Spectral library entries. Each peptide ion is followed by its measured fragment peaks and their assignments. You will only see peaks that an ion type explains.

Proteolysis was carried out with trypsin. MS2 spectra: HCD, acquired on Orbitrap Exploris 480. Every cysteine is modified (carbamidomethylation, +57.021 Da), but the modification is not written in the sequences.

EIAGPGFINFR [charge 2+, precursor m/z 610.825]
120.081 [737] [imm F]  127.087 [169] [GP-CO internal]  129.066 [113] [AG internal]
155.082 [185] [GP internal]  157.134 [147] [IA-CO internal]  158.093 [59] [y1-NH3+]
175.119 [306] [y1+]  185.129 [142] [IA internal]  200.140 [198] [IN-CO internal]
212.103 [63] [GPG internal]  215.139 [1000] [a2+]  225.124 [118] [b2-H2O+]
226.119 [84] [AGP internal]  228.135 [83] [IN internal]  243.134 [256] [b2+]
296.161 [168] [b3-H2O+]  302.151 [51] [PGF internal]  314.172 [227] [b3+]
322.188 [94] [y2+]  419.203 [45] [y3-NH3+]  425.733 [388] [y7++]
436.231 [164] [y3+]  454.242 [60] [y8++]  549.315 [314] [y4+]
696.384 [238] [y5+]  753.405 [490] [y6+]  850.455 [723] [y7+]
907.479 [578] [y8+]  961.491 [130] [y9-NH3+]  978.516 [850] [y9+]
Posterior probability: 0.99

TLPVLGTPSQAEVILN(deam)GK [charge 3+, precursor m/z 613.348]
129.102 [328] [y1-H2O+]  130.086 [132] [y1-NH3+]  143.118 [109] [LG-CO internal]
147.113 [186] [y1+]  157.097 [55] [PS-CO internal]  159.077 [43] [GT internal]
167.081 [44] [PS-H2O internal]  171.113 [65] [LG internal]  173.092 [44] [AE-CO internal]
183.150 [51] [LP-CO internal]  185.092 [62] [PS internal]  185.165 [209] [VL-CO internal]
186.124 [61] [y2-H2O+]  187.108 [51] [y2-NH3+]  187.144 [1000] [a2+]
197.128 [468] [b2-H2O+]  199.181 [84] [IL-CO internal]  201.087 [115] [AE internal]
201.123 [126] [EV-CO internal]  204.134 [346] [y2+]  211.145 [49] [LP internal]
213.160 [120] [VL internal]  215.139 [320] [b2+]  227.176 [52] [IL internal]
229.118 [79] [EV internal]  295.140 [104] [PSQ-H2O internal]  300.154 [70] [AEV internal]
301.149 [53] [y3-H2O+]  310.212 [164] [LPV internal]  312.192 [50] [b3+]
313.151 [100] [PSQ internal]  319.161 [606] [y3+]  342.201 [55] [EVI internal]
367.233 [75] [PVLG internal]  384.188 [50] [PSQA internal]  411.260 [54] [b4+]
413.239 [64] [AEVI internal]  414.234 [105] [y8-NH3++]  432.245 [452] [y4+]
468.282 [280] [PVLGT internal]  477.767 [51] [y9-H2O++]  513.229 [95] [PSQAE internal]
545.329 [356] [y5+]  578.814 [137] [y11++]  644.398 [309] [y6+]
755.436 [72] [y7-H2O+]  773.441 [265] [y7+]  844.477 [306] [y8+]
955.509 [70] [y9-NH3+]  972.539 [77] [y9+]  1059.569 [90] [y10+]
1156.617 [125] [y11+]
Posterior probability: 0.98

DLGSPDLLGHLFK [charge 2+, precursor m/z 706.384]
110.071 [468] [imm H]  120.081 [827] [imm F]  129.102 [656] [y1-H2O+]
130.086 [196] [y1-NH3+]  147.113 [314] [y1+]  201.124 [1000] [a2+]
229.119 [468] [b2+]  284.197 [81] [LLG internal]  286.140 [358] [b3+]
294.182 [97] [y2+]  326.171 [137] [PDL internal]  373.173 [83] [b4+]
520.302 [210] [y9++]  601.347 [226] [y5+]  633.337 [136] [b12++]
714.430 [148] [y6+]  827.513 [197] [y7+]  942.545 [139] [y8+]
1039.596 [573] [y9+]  1183.649 [206] [y11+]
Posterior probability: 0.99

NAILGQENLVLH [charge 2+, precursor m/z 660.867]
110.071 [353] [imm H]  156.077 [361] [y1+]  158.092 [630] [a2+]
186.087 [958] [b2+]  251.151 [68] [y2-H2O+]  269.161 [271] [y2+]
271.177 [113] [a3+]  281.163 [86] [b3-H2O+]  282.145 [118] [b3-NH3+]
299.172 [1000] [b3+]  327.203 [50] [NLV internal]  357.178 [76] [ENL internal]
368.230 [158] [y3+]  456.246 [61] [ENLV internal]  595.358 [93] [y5+]
724.401 [99] [y6+]  909.479 [494] [y8+]  1022.563 [385] [y9+]
1135.649 [65] [y10+]
Posterior probability: 0.99

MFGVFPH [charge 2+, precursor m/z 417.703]
110.071 [237] [imm H]  120.081 [691] [imm F]  129.102 [89] [GV-CO internal]
138.066 [20] [y1-H2O+]  156.077 [572] [y1+]  157.097 [24] [GV internal]
177.102 [41] [FG-CO internal]  205.097 [59] [FG internal]  217.135 [25] [FP-CO internal]
219.150 [29] [VF-CO internal]  235.119 [412] [y2-H2O+]  245.129 [30] [FP internal]
247.145 [17] [VF internal]  251.122 [676] [a2+]  253.130 [1000] [y2+]
279.116 [53] [b2+]  304.166 [102] [FGV internal]  336.138 [39] [b3+]
352.182 [14] [y6++]  382.187 [32] [y3-H2O+]  400.198 [150] [y3+]
401.221 [21] [GVFP internal]  499.266 [22] [y4+]  556.288 [193] [y5+]
703.354 [79] [y6+]
Posterior probability: 0.99